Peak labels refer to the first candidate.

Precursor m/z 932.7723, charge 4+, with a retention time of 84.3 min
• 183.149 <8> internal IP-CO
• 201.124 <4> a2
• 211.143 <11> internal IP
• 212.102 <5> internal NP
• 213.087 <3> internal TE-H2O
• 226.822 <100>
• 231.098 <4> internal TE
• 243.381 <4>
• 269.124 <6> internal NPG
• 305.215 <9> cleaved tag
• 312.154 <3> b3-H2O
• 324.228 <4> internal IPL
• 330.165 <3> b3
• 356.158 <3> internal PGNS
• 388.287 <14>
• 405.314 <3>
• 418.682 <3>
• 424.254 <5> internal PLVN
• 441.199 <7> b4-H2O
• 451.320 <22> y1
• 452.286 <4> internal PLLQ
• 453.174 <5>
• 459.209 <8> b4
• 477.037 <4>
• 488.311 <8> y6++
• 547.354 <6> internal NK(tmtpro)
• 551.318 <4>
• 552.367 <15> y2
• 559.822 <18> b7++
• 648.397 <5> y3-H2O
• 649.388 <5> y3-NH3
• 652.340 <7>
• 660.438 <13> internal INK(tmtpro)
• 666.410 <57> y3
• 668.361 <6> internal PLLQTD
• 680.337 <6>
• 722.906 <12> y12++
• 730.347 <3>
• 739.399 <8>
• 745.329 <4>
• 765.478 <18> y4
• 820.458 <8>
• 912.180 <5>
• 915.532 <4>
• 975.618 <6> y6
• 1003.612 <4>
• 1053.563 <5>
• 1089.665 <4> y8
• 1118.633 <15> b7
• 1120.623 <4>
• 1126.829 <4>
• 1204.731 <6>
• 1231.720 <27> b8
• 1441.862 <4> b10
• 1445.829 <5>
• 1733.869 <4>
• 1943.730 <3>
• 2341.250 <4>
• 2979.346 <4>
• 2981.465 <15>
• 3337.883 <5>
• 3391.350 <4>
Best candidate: DITEINK(tmtpro)IPLLQTDASINPGNSGGPLVNTK(tmtpro)
Probability correct: 0.85
Runners-up: DITEINK(tmtpro)IPLIQTDASINPGNSGGPLVNTK(tmtpro) 0.05
The sequence fits with Ile and with Leu.
Share of listed intensity explained: 57%
Bond coverage: 12 of 29
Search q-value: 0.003
Taxon: Bdellovibrio bacteriovorus
Precursor neutral mass: 3727.060 Da

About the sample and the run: Proteins were proteolysed with trypsin. Instrument of acquisition: Orbitrap Fusion Lumos.